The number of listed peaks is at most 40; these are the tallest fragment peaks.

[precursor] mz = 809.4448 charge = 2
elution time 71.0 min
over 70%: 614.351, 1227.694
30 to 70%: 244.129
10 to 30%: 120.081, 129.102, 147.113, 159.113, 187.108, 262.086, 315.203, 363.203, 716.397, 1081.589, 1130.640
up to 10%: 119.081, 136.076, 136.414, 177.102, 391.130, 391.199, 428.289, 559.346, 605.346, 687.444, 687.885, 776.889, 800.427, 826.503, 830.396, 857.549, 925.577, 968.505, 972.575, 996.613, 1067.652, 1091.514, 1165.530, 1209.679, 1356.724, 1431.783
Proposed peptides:
1. SVGFPGTDAVKGELLK, probability 0.99
Calculated monoisotopic mass: 1616.8774 Da | Error: -1.4 ppm | Share of listed intensity explained: 74% | Bonds covered: 9 of 15 | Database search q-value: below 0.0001
Peak labels: imm F at 120.08, y1-H2O at 129.10, y1 at 147.11, a2 at 159.11, b2 at 187.11, b3 at 244.13, a4 at 363.20, b4 at 391.20, y5 at 559.35, y12-H2O^2+ at 605.35, y12^2+ at 614.35, y6 at 687.44, y13^2+ at 687.89, y14^2+ at 716.40, y8 at 857.55, y9 at 972.58, y11 at 1130.64, y12-H2O at 1209.68, y12 at 1227.69, y14 at 1431.78
Apparently also in the isolation window: TC(cam)EC(cam)AAVDAVIIPAK (2+), giving b2 at 262.09, y3 at 315.20, b3 at 391.13, y4 at 428.29, y8 at 826.50, y9 at 925.58, y10 at 996.61, y11 at 1067.65, y13 at 1356.72

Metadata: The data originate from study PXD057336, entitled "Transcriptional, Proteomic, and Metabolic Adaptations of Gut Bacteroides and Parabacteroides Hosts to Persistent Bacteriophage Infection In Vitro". enzyme=trypsin. Peptides were fragmented with HCD and the spectra were recorded on Orbitrap Exploris 480.